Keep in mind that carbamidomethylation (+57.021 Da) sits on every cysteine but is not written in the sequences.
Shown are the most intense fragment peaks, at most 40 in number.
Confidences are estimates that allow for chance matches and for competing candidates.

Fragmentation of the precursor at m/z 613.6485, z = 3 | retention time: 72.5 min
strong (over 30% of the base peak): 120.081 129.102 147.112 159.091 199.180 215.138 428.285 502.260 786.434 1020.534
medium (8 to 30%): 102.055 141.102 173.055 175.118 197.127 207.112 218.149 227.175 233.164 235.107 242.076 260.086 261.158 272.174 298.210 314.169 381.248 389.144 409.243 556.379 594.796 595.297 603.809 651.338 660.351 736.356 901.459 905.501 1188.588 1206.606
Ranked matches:
1. DGSFILWDSDFKPIAK - very high
Modifications: none; Calculated monoisotopic mass: 1837.9251 Da; Matched intensity: 73%; Bonds covered: 10 of 15; Protein: Echinoderm microtubule-associated protein-like 6 (LOC116305603, A0A6P8IWD2); Position in protein: 256-271; Neutral mass: 1837.924 Da
Labelled peaks:
| m/z | ion |
|---|---|
| 120.081 | imm. F |
| 129.102 | y1-18 |
| 147.112 | y1 |
| 159.091 | imm. W |
| 173.055 | b2 |
| 199.180 | internal IL-28 |
| 207.112 | internal SF-28 |
| 218.149 | y2 |
| 227.175 | internal IL |
| 233.164 | internal FI-28 |
| 235.107 | internal SF |
| 242.076 | b3-18 |
| 260.086 | b3 |
| 261.158 | internal FI |
| 389.144 | b4-18 |
| 428.285 | y4 |
| 502.260 | y9-17^2 |
| 556.379 | y5 |
| 595.297 | y10-17^2 |
| 603.809 | y10^2 |
| 651.338 | y11-18^2 |
| 660.351 | y11^2 |
| 905.501 | y8 |
| 1020.534 | y9 |
| 1188.588 | y10-18 |
| 1206.606 | y10 |

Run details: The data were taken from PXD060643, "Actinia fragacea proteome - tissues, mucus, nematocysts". Sample source (organism): Actinia fragacea. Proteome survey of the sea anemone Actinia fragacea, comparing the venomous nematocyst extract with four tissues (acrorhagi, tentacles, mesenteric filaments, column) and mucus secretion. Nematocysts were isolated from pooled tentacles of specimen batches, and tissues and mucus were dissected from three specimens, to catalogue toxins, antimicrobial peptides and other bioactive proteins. Sample details: material: nematocysts; extract: SDT buffer protein extract, trypsin digest. Digested with trypsin. The measurements were made on Q Exactive HF.